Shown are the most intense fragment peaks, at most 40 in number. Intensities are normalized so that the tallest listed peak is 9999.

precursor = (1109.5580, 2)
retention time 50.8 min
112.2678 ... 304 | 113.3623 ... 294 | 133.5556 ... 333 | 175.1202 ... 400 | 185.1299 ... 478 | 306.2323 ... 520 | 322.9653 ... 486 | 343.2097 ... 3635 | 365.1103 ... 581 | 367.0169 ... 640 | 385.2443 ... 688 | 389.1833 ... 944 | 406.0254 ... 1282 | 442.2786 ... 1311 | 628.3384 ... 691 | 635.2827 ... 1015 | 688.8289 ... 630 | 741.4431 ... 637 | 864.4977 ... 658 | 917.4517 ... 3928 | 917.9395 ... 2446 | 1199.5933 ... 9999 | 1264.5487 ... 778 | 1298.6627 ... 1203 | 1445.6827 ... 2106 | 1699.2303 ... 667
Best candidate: ALLSPQYM[Oxidation]VPDMDLWVPAR, 99%
Modified residues: oxidation on M8
Chemical formula: C101H156N24O28S2
Precursor error: +2.3 ppm
Explained intensity: 69%
Backbone bonds with an ion: 9 of 18
Protein match: snRNA-activating protein complex subunit 4 (SNAPC4, Q5SXM2)
Protein positions: 558-576
Measured neutral mass: 2217.101 Da
Order not fixed by the main ion series: A1-L2, L3-S4, P5-Y7, P10-D13, L14-W15, P17-A18
Ions assigned:
112.2678 ... 304 unassigned | 113.3623 ... 294 unassigned | 133.5556 ... 333 unassigned | 175.1202 ... 400 y(1) | 185.1299 ... 478 b(2) | 306.2323 ... 520 unassigned | 322.9653 ... 486 unassigned | 343.2097 ... 3635 y(3) | 365.1103 ... 581 unassigned | 367.0169 ... 640 unassigned | 385.2443 ... 688 b(4) | 389.1833 ... 944 int PQY | 406.0254 ... 1282 unassigned | 442.2786 ... 1311 y(4) | 628.3384 ... 691 unassigned | 635.2827 ... 1015 unassigned | 688.8289 ... 630 unassigned | 741.4431 ... 637 y(6) | 864.4977 ... 658 unassigned | 917.4517 ... 3928 y(15)++ | 917.9395 ... 2446 unassigned | 1199.5933 ... 9999 y(10) | 1264.5487 ... 778 unassigned | 1298.6627 ... 1203 y(11) | 1445.6827 ... 2106 y(12) | 1699.2303 ... 667 unassigned

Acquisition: The sample derives from Homo sapiens. The peptides result from digestion with trypsin. MS/MS fragmentation: HCD.